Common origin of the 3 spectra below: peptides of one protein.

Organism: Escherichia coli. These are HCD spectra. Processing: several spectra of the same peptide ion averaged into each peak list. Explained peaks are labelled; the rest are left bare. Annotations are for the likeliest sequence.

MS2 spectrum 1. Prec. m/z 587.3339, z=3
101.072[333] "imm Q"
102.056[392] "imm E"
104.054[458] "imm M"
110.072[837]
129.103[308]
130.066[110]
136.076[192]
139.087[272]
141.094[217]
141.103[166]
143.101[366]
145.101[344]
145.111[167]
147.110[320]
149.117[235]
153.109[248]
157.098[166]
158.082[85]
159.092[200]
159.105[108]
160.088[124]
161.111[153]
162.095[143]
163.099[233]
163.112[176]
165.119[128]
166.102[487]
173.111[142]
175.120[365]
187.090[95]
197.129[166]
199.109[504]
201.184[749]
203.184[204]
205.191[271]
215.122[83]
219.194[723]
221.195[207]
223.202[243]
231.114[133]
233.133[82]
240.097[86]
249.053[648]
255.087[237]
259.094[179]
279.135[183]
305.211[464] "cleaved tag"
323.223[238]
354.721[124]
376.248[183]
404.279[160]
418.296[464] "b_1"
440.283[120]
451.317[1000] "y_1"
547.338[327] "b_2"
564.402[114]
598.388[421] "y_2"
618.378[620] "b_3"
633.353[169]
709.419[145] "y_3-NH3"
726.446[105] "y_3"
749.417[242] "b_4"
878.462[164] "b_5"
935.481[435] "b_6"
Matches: {"(+304.21)-LEAMEGVQFK(+304.21)": 0.99}

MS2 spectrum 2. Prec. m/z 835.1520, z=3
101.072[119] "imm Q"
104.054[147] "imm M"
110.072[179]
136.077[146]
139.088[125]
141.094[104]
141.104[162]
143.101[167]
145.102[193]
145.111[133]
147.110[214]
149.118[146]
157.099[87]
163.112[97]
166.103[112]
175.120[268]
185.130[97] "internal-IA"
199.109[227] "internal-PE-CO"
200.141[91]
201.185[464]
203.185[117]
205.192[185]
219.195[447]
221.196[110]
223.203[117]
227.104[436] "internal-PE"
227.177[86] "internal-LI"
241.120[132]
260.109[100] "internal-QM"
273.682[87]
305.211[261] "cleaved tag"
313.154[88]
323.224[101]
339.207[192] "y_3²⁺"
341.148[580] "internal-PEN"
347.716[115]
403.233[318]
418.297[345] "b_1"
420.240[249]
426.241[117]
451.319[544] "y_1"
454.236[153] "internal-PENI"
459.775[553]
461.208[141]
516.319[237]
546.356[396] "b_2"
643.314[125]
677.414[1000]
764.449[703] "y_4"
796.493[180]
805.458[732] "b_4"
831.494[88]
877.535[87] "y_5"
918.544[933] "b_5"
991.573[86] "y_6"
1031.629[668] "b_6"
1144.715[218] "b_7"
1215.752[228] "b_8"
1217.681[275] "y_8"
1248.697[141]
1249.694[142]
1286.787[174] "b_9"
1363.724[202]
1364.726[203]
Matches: {"(+304.21)-LQMQLIIAAPENISPEK(+304.21)": 0.99}

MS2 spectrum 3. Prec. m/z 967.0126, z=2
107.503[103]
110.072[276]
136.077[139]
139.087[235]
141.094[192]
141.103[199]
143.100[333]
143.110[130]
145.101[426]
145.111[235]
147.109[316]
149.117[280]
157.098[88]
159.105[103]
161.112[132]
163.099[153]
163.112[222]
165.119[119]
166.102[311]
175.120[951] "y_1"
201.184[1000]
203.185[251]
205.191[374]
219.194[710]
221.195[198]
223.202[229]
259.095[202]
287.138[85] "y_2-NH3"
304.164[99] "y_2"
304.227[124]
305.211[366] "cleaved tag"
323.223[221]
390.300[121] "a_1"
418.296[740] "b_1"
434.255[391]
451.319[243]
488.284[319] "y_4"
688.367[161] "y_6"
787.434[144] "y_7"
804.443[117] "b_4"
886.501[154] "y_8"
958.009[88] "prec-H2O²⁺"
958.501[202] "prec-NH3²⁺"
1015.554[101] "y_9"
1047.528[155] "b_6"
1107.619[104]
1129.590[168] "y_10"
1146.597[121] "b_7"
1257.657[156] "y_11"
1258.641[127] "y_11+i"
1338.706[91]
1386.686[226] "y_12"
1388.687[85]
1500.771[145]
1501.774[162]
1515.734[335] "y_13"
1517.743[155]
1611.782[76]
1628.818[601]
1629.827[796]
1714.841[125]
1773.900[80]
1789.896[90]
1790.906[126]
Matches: {"(+304.21)-LEEQNEVVAEAIER": 0.99}

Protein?
Chromosome partition protein MukB (mukB, P22523).

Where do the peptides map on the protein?
LEAMEGVQFK (157-166), LEEQNEVVAEAIER (364-377), LQMQLIIAAPENISPEK (1426-1442).

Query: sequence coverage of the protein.
The covered part amounts to 41 of 1486 residues (3%).